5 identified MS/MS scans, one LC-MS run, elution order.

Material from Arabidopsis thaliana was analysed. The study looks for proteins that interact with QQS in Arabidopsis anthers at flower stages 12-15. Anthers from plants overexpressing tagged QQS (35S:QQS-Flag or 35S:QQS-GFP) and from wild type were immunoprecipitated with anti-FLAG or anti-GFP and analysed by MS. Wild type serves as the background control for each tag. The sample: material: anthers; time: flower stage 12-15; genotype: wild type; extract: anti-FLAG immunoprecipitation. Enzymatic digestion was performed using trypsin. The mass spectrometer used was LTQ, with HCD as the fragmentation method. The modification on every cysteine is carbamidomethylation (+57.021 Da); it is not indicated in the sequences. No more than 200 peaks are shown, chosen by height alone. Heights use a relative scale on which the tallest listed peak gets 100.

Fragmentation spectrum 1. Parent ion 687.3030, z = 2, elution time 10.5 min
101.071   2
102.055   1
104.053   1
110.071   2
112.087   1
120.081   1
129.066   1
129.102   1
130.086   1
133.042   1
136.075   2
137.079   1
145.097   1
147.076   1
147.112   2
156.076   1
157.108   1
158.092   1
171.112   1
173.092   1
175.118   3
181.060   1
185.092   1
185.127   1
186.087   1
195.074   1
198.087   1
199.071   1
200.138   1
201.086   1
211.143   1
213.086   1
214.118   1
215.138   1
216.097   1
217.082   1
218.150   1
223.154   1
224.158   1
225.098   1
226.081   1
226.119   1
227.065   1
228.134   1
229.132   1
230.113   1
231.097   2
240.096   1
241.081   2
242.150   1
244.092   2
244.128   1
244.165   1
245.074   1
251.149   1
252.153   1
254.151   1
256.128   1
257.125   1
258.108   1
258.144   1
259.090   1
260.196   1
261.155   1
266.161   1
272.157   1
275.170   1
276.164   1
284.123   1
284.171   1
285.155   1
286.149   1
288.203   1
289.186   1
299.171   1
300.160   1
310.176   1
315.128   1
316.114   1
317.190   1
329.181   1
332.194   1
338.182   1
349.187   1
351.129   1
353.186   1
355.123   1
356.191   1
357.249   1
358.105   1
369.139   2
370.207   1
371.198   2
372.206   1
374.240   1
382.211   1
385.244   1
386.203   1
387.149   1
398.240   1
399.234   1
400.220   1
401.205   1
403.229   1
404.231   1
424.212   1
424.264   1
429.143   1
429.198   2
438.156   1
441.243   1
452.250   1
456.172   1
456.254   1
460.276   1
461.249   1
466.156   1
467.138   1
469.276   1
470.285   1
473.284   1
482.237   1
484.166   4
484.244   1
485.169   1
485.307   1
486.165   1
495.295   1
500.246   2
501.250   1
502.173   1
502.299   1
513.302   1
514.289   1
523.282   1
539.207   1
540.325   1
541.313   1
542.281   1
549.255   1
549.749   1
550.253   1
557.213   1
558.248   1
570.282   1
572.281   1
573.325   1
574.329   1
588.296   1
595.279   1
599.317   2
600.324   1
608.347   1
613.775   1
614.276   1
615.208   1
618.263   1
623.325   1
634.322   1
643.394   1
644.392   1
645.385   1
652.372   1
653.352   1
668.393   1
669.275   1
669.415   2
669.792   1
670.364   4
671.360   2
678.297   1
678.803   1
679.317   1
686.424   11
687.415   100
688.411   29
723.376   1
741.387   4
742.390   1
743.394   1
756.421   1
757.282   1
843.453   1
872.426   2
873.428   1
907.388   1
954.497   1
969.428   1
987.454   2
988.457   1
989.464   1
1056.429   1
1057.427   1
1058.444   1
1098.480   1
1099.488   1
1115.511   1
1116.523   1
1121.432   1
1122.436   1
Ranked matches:
1. EEQDMAAVESHK [99%]
Stretches of unproven order: none
Fragment annotation: {"101.071": "imm Q", "102.055": "a1", "104.053": "imm M", "110.071": "imm H", "129.102": "y1-H2O", "130.086": "y1-NH3", "147.112": "y1", "171.112": "AV internal", "199.071": "ES-H2O internal", "216.097": "QD-CO internal", "217.082": "ES internal", "225.098": "SH internal", "230.113": "EQ-CO internal", "231.097": "a2", "240.096": "EQ-H2O internal", "241.081": "b2-H2O", "242.150": "AAV internal", "244.092": "QD internal", "258.108": "EQ internal", "259.090": "b2", "266.161": "y2-H2O", "284.171": "y2", "353.186": "y3-H2O", "369.139": "b3-H2O", "371.198": "y3", "387.149": "b3", "482.237": "y4-H2O", "484.166": "b4-H2O", "485.169": "b4-H2O M+1", "500.246": "y4", "501.250": "y4 M+1", "502.173": "b4", "549.255": "y10-H2O++", "549.749": "y10-NH3++", "550.253": "y10-NH3++ M+1", "599.317": "y5", "600.324": "y5 M+1", "613.775": "y11-H2O++", "614.276": "y11-H2O++ M+1", "615.208": "b5-H2O", "678.297": "prec-H2O++", "678.803": "prec-H2O++ M+1", "723.376": "y7-H2O", "741.387": "y7", "742.390": "y7 M+1", "743.394": "y7 M+2", "757.282": "b7-H2O", "872.426": "y8", "873.428": "y8 M+1", "987.454": "y9", "988.457": "y9 M+1", "989.464": "y9 M+2", "1098.480": "y10-NH3", "1099.488": "y10-NH3 M+1", "1115.511": "y10", "1116.523": "y10 M+1"}

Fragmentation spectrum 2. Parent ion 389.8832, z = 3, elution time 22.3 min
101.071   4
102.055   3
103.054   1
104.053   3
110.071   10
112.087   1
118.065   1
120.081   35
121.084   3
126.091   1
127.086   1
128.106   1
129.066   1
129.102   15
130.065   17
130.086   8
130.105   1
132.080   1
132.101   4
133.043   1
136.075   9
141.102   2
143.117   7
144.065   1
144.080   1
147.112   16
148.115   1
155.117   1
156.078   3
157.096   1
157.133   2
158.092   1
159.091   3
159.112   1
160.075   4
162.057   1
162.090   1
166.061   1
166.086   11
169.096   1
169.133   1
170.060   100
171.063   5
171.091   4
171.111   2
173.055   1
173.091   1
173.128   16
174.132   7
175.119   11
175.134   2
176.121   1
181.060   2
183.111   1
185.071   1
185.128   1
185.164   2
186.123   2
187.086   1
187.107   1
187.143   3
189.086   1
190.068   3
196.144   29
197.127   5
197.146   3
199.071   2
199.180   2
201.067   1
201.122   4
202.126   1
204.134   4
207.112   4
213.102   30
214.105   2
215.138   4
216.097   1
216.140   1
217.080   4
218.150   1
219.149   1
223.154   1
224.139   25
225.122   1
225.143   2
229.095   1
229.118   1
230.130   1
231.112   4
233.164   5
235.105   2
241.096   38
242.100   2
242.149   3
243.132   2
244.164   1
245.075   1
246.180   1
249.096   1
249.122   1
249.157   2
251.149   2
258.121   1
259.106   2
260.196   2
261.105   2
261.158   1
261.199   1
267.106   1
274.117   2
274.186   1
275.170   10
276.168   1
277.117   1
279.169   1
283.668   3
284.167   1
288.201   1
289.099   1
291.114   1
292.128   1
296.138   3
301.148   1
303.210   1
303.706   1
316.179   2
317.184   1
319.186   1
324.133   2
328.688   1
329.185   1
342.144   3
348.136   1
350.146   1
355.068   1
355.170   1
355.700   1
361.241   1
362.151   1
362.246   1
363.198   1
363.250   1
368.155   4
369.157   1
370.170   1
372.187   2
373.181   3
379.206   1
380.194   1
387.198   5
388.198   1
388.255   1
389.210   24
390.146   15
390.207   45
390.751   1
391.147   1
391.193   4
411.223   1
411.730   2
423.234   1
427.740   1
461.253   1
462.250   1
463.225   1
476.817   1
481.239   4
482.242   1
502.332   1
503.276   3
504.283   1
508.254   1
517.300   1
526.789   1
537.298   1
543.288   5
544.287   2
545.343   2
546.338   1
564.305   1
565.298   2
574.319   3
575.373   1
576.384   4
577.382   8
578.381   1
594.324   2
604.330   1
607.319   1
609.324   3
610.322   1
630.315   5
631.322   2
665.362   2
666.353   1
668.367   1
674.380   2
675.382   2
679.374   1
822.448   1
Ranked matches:
1. TEHLLALDGAK [90%]
Stretches of unproven order: T1-H3, L7-D8
Fragment annotation: {"102.055": "imm E", "110.071": "imm H", "129.102": "y1-H2O", "130.086": "y1-NH3", "130.105": "y1-H2O M+1", "147.112": "y1", "148.115": "y1 M+1", "201.122": "y2-NH3", "202.126": "y2-NH3 M+1", "218.150": "y2", "275.170": "y3", "350.146": "b3-H2O", "368.155": "b3", "369.157": "b3 M+1", "372.187": "y4-H2O", "463.225": "b4-H2O", "481.239": "b4", "482.242": "b4 M+1", "503.276": "y5", "504.283": "y5 M+1", "574.319": "y6", "594.324": "b5", "665.362": "b6"}

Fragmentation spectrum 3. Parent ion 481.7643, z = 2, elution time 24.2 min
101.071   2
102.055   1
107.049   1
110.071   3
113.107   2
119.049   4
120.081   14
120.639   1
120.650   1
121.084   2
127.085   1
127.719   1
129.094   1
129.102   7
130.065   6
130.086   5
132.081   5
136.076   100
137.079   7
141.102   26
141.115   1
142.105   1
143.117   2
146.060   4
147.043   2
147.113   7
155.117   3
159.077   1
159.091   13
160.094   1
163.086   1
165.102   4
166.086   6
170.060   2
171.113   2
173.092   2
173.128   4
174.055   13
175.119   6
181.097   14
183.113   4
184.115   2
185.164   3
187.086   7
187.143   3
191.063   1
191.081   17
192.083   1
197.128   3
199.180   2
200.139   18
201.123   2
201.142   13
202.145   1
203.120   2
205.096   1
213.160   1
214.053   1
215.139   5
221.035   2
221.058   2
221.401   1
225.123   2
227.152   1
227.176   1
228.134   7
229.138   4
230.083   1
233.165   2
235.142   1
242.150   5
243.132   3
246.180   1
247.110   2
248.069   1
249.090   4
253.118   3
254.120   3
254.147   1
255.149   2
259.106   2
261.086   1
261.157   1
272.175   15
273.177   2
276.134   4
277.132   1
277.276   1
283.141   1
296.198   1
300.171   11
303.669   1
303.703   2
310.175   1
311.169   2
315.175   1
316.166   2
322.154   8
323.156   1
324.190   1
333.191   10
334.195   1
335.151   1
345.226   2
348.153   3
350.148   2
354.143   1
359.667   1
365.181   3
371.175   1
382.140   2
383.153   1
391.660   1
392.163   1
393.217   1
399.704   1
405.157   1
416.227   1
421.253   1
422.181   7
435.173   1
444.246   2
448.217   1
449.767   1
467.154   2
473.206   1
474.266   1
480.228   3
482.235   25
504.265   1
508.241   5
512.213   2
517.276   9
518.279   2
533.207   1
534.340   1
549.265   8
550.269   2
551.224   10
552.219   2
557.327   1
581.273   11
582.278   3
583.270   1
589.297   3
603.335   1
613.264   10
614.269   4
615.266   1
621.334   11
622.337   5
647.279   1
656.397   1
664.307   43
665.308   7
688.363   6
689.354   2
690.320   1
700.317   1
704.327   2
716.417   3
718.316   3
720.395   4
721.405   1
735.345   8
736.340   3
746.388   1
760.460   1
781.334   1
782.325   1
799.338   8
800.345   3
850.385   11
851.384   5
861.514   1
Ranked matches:
1. ELVIDM(+15.99)VK [90%]
Stretches of unproven order: E1-L2
Fragment annotation: {"102.055": "a1", "129.102": "y1-H2O", "130.086": "y1-NH3", "147.113": "y1", "215.139": "a2", "225.123": "b2-H2O", "243.132": "b2", "246.180": "y2", "311.169": "y5++", "324.190": "b3-H2O", "393.217": "y3", "444.246": "y4-CH4SO", "449.767": "prec-CH4SO++", "508.241": "y4", "557.327": "y5-CH4SO", "621.334": "y5", "622.337": "y5 M+1", "656.397": "y6-CH4SO", "720.395": "y6", "721.405": "y6 M+1"}

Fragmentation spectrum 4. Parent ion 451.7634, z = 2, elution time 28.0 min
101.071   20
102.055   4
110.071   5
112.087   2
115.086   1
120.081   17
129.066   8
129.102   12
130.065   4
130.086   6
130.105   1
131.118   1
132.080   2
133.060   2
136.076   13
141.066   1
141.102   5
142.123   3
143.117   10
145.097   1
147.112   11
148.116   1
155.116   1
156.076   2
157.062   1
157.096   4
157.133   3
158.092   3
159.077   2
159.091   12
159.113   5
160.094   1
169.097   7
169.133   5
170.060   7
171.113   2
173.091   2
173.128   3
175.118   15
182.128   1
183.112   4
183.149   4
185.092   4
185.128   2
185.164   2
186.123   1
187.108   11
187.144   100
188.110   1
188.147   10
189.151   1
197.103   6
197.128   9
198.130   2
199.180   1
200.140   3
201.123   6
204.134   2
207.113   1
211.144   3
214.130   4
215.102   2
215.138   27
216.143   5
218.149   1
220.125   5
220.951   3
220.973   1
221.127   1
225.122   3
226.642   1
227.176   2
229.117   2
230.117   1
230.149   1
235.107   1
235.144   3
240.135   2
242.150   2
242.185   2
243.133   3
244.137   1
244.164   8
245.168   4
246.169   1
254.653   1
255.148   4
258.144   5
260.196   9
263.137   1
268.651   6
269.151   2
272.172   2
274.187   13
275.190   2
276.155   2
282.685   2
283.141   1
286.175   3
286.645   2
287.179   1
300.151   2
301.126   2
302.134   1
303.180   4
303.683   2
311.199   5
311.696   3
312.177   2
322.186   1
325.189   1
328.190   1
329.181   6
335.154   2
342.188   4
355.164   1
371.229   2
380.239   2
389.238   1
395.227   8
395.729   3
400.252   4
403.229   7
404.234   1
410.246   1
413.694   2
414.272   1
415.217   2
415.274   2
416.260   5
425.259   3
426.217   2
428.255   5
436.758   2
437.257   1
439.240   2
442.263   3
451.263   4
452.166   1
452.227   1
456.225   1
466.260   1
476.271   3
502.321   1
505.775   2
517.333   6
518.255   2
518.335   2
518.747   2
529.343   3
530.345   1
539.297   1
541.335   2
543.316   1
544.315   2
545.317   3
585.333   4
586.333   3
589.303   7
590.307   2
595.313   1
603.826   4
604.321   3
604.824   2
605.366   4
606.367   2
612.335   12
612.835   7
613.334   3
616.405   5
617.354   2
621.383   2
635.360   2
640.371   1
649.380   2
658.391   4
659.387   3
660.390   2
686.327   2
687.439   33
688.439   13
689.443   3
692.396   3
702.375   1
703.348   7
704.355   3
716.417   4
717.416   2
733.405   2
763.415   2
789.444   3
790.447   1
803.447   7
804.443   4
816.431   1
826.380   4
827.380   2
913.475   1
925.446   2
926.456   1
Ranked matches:
1. VSVDLLEK [90%]
Stretches of unproven order: none
Fragment annotation: {"102.055": "imm E", "129.102": "y1-H2O", "130.086": "y1-NH3", "130.105": "y1-H2O M+1", "147.112": "y1", "148.116": "y1 M+1", "159.113": "a2", "169.097": "b2-H2O", "187.108": "b2", "188.110": "b2 M+1", "258.144": "y2-H2O", "276.155": "y2", "286.175": "b3", "287.179": "b3 M+1", "371.229": "y3-H2O", "389.238": "y3", "502.321": "y4", "617.354": "y5", "716.417": "y6", "717.416": "y6 M+1", "803.447": "y7"}

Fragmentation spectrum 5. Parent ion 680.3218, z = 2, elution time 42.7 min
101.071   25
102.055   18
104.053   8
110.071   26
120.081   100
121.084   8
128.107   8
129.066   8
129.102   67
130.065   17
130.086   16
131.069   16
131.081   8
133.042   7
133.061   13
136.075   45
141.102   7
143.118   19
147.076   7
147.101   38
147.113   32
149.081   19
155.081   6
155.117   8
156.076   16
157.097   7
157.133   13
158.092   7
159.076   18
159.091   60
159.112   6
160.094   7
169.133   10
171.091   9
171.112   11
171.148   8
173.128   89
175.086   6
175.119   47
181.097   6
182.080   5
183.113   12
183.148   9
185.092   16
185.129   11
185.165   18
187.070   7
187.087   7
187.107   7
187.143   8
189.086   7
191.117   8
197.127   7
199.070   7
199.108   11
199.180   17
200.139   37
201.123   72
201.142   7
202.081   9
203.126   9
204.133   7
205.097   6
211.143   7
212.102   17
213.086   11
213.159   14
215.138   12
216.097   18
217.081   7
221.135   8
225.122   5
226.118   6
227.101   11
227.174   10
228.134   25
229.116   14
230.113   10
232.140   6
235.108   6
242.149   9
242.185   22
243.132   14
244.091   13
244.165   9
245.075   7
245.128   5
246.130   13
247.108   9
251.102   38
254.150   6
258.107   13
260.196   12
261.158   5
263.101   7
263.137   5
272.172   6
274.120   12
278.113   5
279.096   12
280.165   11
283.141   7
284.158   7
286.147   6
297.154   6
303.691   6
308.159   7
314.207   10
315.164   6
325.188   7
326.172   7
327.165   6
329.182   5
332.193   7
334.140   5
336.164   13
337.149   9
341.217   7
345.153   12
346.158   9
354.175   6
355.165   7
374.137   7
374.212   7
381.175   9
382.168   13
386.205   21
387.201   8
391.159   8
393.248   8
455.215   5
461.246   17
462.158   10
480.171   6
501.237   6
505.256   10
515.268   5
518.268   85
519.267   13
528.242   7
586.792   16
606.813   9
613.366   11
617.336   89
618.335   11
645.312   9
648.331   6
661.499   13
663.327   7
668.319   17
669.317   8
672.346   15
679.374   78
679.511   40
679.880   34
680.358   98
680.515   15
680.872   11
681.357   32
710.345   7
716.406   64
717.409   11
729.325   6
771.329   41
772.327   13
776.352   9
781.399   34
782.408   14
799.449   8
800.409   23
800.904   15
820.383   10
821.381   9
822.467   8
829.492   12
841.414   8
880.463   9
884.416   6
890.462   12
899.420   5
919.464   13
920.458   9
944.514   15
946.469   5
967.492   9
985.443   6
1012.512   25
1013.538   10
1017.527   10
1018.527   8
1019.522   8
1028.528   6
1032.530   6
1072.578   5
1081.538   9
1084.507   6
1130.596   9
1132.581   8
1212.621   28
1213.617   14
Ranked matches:
1. DYNSVLYCLGR [90%]
Stretches of unproven order: D1-Y2, C8-L9
Fragment annotation: {"133.042": "imm C(cam)", "136.075": "imm Y", "158.092": "y1-NH3", "175.119": "y1", "232.140": "y2", "251.102": "a2", "279.096": "b2", "462.158": "b4-H2O", "480.171": "b4", "505.256": "y4", "668.319": "y5", "669.317": "y5 M+1", "781.399": "y6", "782.408": "y6 M+1", "880.463": "y7", "967.492": "y8", "1081.538": "y9"}